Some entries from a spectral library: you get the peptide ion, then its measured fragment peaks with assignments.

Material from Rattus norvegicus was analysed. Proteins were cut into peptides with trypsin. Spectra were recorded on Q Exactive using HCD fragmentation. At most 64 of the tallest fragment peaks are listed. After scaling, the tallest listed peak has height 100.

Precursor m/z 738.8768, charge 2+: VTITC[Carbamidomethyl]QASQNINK
147.113 29 y1
173.129 43 a2
175.118 12
183.113 42 b2-18
187.144 38 internal TI-28
201.123 70 b2
213.024 12
215.139 41 internal TI
226.119 13
244.130 13 y2-17
261.156 67 y2
262.085 27 internal TC[Carbamidomethyl]
289.096 10 internal C[Carbamidomethyl]Q
296.197 58 b3-18
300.792 16
300.826 12
316.187 18 internal TIT
330.139 11 internal SQN
360.137 18
390.146 16 internal TC[Carbamidomethyl]Q
415.252 18 b4
488.282 29 y4
703.376 54 y6
714.642 10
774.405 64 y7
885.444 31 y8-17
886.420 11
902.473 45 y8
903.458 16
1062.502 67 y9
1146.518 16 y10-17
1163.547 100 y10
1276.611 25
1472.772 11
Confidence: confident